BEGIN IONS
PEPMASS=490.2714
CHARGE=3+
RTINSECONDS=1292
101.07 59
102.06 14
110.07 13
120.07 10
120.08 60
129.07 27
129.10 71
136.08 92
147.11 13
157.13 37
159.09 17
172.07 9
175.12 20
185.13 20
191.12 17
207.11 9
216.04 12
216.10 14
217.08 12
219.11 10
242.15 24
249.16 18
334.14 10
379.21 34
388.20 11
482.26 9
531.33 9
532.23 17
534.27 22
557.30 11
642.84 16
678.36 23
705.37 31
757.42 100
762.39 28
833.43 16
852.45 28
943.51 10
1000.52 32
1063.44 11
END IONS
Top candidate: LAGNLGWPEEKVR (secure)
Modifications: none
Calculated mass: 1467.7834 Da
Error: +6.1 ppm
Bond coverage: 9 of 12
Protein match: Protein MutL (DEACI_0130, A0A8S0WKN9)
Taxon: Acididesulfobacillus acetoxydans
Precursor neutral mass: 1467.792 Da
Stretches of unproven order: P8-E9, E10-V12
Peaks accounted for: 102.06 E immonium | 157.13 a2 | 159.09 W immonium | 175.12 y1 | 185.13 b2 | 242.15 b3 | 379.21 y6++ | 531.33 y4 | 557.30 y9++ | 642.84 y11++ | 678.36 y12++ | 757.42 y6 | 943.51 y7 | 1000.52 y8

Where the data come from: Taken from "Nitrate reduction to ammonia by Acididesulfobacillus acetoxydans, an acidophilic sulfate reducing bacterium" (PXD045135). Sample species: Acididesulfobacillus acetoxydans. The sample: strain: DSM 29876; material: cells; medium: anoxic basal medium with glycerol and yeast extract; time: mid-exponential phase; treatment: sulfate as electron acceptor (20 mM sulfate). Digestion was done with trypsin. Run on Orbitrap Exploris 480, fragmented with HCD.